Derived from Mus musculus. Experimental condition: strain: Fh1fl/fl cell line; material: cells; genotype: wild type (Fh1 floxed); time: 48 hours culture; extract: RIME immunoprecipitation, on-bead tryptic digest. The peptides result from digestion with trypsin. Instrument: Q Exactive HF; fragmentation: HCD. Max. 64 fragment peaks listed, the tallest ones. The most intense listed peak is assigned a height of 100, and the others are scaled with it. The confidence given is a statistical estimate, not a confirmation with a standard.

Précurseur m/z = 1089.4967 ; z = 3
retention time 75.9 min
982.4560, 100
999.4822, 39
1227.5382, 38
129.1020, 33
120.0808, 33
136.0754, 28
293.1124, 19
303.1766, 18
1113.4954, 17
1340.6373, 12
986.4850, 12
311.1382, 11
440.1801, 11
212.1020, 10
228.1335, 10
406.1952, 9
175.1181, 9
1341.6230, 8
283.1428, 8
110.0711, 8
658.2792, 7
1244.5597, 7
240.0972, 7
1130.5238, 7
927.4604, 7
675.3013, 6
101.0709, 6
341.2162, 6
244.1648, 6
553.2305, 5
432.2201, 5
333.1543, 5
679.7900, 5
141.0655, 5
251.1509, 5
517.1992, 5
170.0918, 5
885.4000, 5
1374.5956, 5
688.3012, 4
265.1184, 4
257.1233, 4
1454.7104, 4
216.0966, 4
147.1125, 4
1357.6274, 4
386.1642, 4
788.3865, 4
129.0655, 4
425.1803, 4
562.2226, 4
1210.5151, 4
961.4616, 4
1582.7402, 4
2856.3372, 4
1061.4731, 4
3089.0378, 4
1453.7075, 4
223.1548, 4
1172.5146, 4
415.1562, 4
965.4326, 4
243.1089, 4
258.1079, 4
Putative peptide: unknown
Observed mass: 3265.468 Da